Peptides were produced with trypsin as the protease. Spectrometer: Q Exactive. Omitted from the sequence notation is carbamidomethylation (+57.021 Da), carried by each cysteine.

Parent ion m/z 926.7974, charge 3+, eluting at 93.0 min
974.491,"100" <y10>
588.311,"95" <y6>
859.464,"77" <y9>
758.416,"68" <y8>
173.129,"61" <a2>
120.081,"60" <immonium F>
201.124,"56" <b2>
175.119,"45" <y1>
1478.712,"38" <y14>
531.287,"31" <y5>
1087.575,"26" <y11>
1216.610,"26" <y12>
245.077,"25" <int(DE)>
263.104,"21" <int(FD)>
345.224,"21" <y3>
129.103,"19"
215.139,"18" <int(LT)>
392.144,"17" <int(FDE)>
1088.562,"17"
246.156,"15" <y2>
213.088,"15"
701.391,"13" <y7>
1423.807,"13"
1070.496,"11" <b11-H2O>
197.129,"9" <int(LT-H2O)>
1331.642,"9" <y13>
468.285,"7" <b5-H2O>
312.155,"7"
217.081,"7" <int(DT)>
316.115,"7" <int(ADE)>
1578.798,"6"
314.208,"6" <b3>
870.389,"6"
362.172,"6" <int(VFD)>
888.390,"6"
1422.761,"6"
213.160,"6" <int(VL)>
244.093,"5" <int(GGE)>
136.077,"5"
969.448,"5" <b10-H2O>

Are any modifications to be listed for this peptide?
None to report.

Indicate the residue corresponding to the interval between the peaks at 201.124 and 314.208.
Between the peaks lies a gap of 113.084, matching leucine or isoleucine (L/I), for which the residue mass is 113.084.

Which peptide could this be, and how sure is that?
TVLTAADEADTLVFDEIDTGIGGEVAR
Confidence: 99%
Competing matches: none close